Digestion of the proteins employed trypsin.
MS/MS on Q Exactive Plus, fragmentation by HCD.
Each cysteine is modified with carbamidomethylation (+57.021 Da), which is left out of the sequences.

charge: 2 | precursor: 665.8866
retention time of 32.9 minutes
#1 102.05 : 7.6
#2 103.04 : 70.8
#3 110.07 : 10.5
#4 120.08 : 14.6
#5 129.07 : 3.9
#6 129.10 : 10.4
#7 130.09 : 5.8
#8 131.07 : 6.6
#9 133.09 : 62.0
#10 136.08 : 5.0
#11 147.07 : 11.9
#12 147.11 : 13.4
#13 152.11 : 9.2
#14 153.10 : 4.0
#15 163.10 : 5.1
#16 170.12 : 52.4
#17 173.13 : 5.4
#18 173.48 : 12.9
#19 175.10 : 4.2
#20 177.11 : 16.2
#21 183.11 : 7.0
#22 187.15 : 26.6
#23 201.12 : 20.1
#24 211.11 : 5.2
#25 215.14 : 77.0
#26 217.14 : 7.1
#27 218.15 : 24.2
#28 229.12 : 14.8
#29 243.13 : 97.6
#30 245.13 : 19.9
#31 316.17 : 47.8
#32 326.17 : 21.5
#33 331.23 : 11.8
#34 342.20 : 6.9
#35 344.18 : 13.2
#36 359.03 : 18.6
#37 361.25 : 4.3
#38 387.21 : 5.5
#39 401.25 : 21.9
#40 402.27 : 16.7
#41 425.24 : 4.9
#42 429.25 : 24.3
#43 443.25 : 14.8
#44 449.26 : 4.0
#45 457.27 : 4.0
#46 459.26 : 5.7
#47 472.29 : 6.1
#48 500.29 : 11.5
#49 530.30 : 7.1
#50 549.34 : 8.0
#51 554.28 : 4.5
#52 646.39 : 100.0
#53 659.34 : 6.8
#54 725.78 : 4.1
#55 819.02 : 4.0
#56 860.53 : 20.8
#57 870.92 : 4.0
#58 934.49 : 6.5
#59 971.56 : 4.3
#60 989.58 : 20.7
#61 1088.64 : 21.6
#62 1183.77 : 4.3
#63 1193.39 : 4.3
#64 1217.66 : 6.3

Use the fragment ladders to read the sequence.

The precursor has m/z 665.8866 and charge 2+, which gives a neutral mass of 1329.759 Da.

For the y series, read from the C-terminus and start from water plus a proton (19.018):
y1 147.11: +128.09 = K
y2 218.15: +71.04 = A
y3 331.23: +113.08 = L/I
y4 402.27: +71.04 = A
y5 549.34: +147.07 = F
y6 646.39: +97.05 = P
y ion 860.53: +214.14 = perhaps L/I + T (order unknown)
y ion 989.58: +129.05 = E
y ion 1088.64: +99.06 = V
Intact peptide (MH+) less the final y ion: 242.13 = perhaps E + L/I, or K + N (order unknown)

For the b series, read from the N-terminus and start from a proton (1.007):
b2 243.13: +242.12 = perhaps E + L/I, or K + N (order unknown)
b3 342.20: +99.07 = V

Together the steps give <gap 242.12>VE<gap 214.14>PFALAK, with each open stretch written as its mass. Each L may be isoleucine.

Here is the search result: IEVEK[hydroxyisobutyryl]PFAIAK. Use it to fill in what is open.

IE accounts for the 242.12 gap (calc. 242.127).
K[hydroxyisobutyryl] accounts for the 214.14 gap (calc. 214.132).
Calculated mass 1329.754 Da; observed 1329.759 Da.

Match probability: 0.90
Fragment assignments: y1 147.11; y2 218.15; y3 331.23; y4 402.27; y5 549.34; y6 646.39; y7 860.53; y8 989.58; y9 1088.64; y10 1217.66; b2 243.13; b3 342.20; y1-H2O 129.10; y1-NH3 130.09; y2-NH3 201.12; y8-H2O 971.56; a2 215.14; EV-H2O internal 211.11; PF-CO internal 217.14; EV internal 229.12; PF internal 245.13; PFA internal 316.17; EK[hydroxyisobutyryl]-H2O internal 326.17; EK[hydroxyisobutyryl] internal 344.18; VEK[hydroxyisobutyryl]-H2O internal 425.24; PFAI internal 429.25; VEK[hydroxyisobutyryl] internal 443.25; K[hydroxyisobutyryl]PF internal 459.26; PFAIA internal 500.29; K[hydroxyisobutyryl]PFA internal 530.30; imm(E) 102.05; imm(F) 120.08